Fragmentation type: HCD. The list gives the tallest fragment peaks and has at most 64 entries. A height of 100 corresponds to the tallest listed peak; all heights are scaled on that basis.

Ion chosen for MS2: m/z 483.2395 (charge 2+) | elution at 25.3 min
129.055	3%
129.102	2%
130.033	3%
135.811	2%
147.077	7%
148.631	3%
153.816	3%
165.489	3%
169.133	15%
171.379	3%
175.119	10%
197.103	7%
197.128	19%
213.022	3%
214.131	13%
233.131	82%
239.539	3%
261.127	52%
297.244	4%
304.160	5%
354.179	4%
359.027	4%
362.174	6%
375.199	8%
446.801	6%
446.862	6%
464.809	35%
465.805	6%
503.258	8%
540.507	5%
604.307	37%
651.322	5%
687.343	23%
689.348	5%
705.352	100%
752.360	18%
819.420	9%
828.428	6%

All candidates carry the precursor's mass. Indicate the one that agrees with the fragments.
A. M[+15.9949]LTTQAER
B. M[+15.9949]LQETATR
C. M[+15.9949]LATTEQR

M[+15.9949]LTTQAER, choice A.

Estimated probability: 0.99
Peak annotations:
175.119 y1
197.128 b2-CH4SO
233.131 a2
261.127 b2
304.160 y2
362.174 b3
375.199 y3
503.258 y4
604.307 y5
687.343 y6-H2O
705.352 y6